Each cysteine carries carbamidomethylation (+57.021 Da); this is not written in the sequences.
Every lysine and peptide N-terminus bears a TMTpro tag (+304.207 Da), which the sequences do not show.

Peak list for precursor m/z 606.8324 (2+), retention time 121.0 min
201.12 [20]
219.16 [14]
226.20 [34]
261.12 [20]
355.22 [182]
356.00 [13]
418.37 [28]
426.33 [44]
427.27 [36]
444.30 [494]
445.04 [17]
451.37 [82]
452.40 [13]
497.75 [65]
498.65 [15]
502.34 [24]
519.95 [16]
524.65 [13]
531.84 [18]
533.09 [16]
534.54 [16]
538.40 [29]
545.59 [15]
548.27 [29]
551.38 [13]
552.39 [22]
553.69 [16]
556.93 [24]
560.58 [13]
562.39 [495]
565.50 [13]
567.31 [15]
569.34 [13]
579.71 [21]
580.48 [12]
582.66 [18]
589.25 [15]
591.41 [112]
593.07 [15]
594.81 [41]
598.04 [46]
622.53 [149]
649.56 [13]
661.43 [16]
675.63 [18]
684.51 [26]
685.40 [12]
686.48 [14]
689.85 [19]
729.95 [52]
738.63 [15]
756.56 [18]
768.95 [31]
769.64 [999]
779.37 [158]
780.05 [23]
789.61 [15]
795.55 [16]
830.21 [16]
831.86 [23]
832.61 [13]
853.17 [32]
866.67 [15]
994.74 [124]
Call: LGFFPQEA
Est. probability: 99%
Precursor error: -0.7 ppm
Bonds covered: 4 of 7
From protein: Guanine nucleotide exchange factor for Rab-3A (RAB3IL1, Q8TBN0)
Protein's organism: Homo sapiens
Peak labels: 201.12 = y2-H2O, 418.37 = b1, 426.33 = y4-H2O, 444.30 = y4, 591.41 = y5, 598.04 = precursor-H2O++, 622.53 = b3, 769.64 = b4, 994.74 = b6

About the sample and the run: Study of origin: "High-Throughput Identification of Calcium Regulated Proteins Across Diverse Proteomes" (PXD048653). Material from Homo sapiens was analysed. Experimental condition: strain: HEK293T; material: cell lysate, soluble fraction after heating; treatment: thermal gradient 42-62 °C (PISA). The enzyme used for digestion was trypsin. Fragmentation by CID; spectra measured on Orbitrap Eclipse. Fragments were measured at unit resolution, so match them within 0.5 m/z.